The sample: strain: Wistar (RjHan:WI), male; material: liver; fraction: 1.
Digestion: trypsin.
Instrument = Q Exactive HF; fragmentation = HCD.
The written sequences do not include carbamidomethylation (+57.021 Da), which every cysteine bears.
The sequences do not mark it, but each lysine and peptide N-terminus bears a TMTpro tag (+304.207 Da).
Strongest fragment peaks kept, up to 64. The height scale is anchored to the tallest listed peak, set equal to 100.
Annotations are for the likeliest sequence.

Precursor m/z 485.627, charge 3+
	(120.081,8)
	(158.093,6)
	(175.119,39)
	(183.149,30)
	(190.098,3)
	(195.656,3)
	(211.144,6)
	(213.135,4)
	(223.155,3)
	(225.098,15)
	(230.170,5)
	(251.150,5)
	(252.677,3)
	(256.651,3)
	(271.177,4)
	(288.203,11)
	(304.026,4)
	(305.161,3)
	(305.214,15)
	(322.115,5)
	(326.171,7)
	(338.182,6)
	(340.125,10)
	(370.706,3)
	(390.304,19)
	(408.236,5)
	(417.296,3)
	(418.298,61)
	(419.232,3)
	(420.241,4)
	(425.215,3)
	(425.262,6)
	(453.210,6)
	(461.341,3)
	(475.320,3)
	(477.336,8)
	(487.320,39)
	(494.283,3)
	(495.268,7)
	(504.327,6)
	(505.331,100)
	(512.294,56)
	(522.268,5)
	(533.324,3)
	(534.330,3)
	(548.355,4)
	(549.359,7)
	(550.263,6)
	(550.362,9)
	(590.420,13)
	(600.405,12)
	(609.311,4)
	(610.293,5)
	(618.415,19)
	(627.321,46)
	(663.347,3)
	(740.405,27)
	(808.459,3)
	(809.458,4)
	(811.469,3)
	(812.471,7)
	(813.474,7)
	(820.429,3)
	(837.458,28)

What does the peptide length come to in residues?
The peptide has 10 residues.

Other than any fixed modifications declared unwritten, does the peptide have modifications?
No, nothing to report.

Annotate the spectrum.
  505.331 b2+
  418.298 b1+
  512.294 y4+
  627.321 y5+
  175.119 y1+
  487.320 b2-H2O+
  183.149 int IP-CO
  837.458 y7+
  740.405 y6+
  390.304 a1+
  618.415 b3+
  305.214 tag ion
  225.098 int SH
  590.420 a3+
  600.405 b3-H2O+
  288.203 y2+
  340.125 int DSH
  477.336 a2+
  326.171 int PLD
  495.268 y4-NH3+
  425.262 y3+
  338.182 int SHL
  158.093 y1-NH3+
  211.144 int IP
  453.210 int LDSH
  550.263 int PLDSH
  408.236 y3-NH3+
  322.115 int DSH-H2O
  610.293 y5-NH3+
  251.150 int HL
  213.135 y3++
  271.177 y2-NH3+
  609.311 y5-H2O+
  663.347 int PLDSHL
  494.283 y4-H2O+
  820.429 y7-NH3+
  419.232 y7++
  223.155 int HL-CO
  305.161 y5-H2O++
  256.651 y4++
  370.706 y6++

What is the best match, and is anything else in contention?
ISIPLDSHLR (confidence 99%)

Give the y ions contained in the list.
y1, y2, y3, y4, y5, y6 and y7.

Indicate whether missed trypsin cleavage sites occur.
No site was missed.